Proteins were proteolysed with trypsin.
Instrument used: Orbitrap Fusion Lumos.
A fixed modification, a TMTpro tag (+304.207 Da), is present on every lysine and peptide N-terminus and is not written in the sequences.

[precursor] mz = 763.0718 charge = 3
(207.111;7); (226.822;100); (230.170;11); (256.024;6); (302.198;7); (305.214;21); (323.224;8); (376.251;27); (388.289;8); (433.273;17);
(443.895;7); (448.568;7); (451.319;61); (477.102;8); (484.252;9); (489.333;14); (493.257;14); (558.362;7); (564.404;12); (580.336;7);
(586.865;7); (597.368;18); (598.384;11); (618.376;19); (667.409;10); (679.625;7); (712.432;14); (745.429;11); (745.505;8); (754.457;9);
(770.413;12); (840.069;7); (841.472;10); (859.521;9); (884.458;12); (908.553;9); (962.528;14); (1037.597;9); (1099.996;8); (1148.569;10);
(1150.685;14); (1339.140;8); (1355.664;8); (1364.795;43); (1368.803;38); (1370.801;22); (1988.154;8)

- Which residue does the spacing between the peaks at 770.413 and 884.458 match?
  gap=114.045; residue=asparagine (N); residue mass=114.043

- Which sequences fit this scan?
  1. QFW(+3.99)NTYVAQENFK | 0.90

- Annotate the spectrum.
  305.214 (cleaved tag), 433.273 (b1), 451.319 (y1), 580.336 (b2), 598.384 (y2), 712.432 (y3), 770.413 (b3), 841.472 (y4), 884.458 (b4), 1148.569 (b6)